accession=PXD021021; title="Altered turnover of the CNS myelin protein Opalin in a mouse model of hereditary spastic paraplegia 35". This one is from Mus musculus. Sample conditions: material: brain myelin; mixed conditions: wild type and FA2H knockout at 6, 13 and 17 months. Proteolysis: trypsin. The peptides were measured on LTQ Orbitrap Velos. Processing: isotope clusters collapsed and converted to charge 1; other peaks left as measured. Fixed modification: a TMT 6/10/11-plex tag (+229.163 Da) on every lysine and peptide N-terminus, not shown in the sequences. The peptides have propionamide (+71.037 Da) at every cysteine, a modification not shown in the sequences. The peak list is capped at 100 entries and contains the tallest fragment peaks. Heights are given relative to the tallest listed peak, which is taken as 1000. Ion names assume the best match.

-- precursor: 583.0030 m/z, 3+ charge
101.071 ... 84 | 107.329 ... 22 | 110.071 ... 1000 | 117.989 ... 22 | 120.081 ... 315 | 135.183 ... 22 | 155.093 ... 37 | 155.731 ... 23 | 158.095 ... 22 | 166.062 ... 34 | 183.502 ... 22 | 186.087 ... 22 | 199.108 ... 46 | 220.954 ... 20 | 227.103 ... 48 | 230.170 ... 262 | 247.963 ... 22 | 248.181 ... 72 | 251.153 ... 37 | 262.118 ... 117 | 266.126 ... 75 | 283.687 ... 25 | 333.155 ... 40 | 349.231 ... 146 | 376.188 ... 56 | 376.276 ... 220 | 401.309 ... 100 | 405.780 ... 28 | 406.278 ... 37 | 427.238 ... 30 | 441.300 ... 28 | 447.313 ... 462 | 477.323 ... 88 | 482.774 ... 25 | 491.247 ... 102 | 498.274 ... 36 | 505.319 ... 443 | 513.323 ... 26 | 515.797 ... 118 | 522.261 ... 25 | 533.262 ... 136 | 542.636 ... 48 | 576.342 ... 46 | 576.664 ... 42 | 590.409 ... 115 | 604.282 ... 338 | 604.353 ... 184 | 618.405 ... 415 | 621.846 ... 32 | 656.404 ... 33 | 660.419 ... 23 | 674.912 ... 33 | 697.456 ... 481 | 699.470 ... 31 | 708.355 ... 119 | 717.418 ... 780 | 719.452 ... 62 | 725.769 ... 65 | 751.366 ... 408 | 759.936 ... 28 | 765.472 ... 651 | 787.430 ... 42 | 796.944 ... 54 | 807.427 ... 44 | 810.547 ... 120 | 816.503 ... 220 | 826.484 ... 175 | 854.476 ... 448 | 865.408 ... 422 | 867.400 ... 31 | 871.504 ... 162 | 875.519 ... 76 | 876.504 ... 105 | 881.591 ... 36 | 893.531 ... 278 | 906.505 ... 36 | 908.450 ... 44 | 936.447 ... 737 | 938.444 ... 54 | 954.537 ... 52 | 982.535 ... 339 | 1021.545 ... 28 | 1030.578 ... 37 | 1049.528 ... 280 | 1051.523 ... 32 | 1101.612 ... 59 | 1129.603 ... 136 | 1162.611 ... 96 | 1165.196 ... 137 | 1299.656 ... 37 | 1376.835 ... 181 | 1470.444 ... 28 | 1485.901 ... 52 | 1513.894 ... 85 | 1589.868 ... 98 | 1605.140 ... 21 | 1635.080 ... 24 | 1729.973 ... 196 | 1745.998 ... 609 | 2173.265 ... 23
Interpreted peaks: 376.276 is y1 +K; 505.319 is y2 +E; 618.405 is y3 +I; 765.472 is y4 +F; 893.531 is y5 +Q; 515.797 is y6 2+ +H; 491.247 is b2 +SC; 717.418 is b4 +LL; 854.476 is b5 +H; 982.535 is b6 +Q; 1129.603 is b7 +F; 621.846 is b8 2+ +I; 875.519 is y5-H2O; 876.504 is y5-NH3; 576.342 is a3; 826.484 is a5; 954.537 is a6; 1101.612 is a7; 101.071 is imm. Q; 110.071 is imm. H; 120.081 is imm. F; 230.170 is cleaved tag
Rank 1: SCLLHQFIEK - 0.99
Calculated mass: 1745.9904 Da
Bond coverage: 7 of 9
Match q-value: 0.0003
Taxon: Mus musculus
Stretches of unproven order: S1-C2